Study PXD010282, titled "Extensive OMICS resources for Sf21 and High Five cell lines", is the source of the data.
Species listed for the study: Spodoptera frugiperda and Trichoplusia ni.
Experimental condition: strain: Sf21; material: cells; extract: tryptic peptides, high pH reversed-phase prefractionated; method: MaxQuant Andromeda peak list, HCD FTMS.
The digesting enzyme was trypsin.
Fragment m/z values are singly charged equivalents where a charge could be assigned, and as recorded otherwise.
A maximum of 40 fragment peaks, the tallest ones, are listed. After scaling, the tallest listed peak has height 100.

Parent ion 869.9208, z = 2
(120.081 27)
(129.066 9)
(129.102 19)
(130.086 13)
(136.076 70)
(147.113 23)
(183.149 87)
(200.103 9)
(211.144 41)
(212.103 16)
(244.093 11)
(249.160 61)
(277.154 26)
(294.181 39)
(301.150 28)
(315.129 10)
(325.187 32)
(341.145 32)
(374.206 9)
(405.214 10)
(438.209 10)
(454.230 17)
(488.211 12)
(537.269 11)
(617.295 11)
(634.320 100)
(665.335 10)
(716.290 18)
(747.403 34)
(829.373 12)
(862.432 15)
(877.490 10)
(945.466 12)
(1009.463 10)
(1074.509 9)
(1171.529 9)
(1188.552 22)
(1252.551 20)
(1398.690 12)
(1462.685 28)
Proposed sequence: IYPLNEM[Oxidation]DLPNEFK
Conf.: 99%
Chemical formula: C79H119N17O25S
Fragment matches: 120.081 [Imm-F], 129.102 [y(1)-H2O+], 130.086 [y(1)-NH3+], 136.076 [Imm-Y], 147.113 [y(1)+], 183.149 [int PL-CO], 211.144 [int PL], 212.103 [int PN], 244.093 [int NE], 249.160 [a(2)+], 277.154 [b(2)+], 294.181 [y(2)+], 325.187 [int PLN], 341.145 [int PNE], 374.206 [b(3)+], 405.214 [y(3)-H2O+], 454.230 [int PLNE], 488.211 [int PNEF], 537.269 [y(4)+], 617.295 [y(5)-NH3+], 634.320 [y(5)+], 716.290 [int PLNEM[Oxidation]D], 747.403 [y(6)+], 862.432 [y(7)+], 945.466 [y(8)-CH4SO+], 1009.463 [y(8)+], 1074.509 [y(9)-CH4SO+], 1188.552 [y(10)-CH4SO+], 1252.551 [y(10)+], 1398.690 [y(12)-CH4SO+], 1462.685 [y(12)+]